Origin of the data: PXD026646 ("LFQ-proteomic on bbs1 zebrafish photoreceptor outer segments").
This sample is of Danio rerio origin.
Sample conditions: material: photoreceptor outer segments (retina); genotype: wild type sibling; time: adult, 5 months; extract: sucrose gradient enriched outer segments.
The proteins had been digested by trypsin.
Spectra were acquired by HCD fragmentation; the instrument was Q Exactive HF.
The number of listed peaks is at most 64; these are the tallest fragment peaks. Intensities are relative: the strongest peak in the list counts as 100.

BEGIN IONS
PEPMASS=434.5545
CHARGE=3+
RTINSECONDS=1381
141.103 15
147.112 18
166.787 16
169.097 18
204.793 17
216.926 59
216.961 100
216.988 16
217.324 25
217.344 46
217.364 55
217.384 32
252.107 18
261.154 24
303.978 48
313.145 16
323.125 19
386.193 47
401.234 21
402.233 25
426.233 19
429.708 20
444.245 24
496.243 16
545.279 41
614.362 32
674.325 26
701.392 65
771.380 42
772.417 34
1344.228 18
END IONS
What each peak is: 147.112 (y1 +K), 261.154 (y2 +N), 545.279 (y4 +FH), 674.325 (y5 +E), 771.380 (y6 +P), 386.193 (y6++), 429.708 (y7++ +S), 444.245 (b4), 313.145 (b3-H2O), 426.233 (b4-H2O)
Putative peptide: KSDLSPEFHNK
Probability: 99%
Modified residues: none; Error: +0.4 ppm; Share of listed intensity explained: 29%; Bond coverage: 6 of 10; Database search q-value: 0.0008; Organism: Danio rerio; Residues the ladder does not order: K1-L4, F8-H9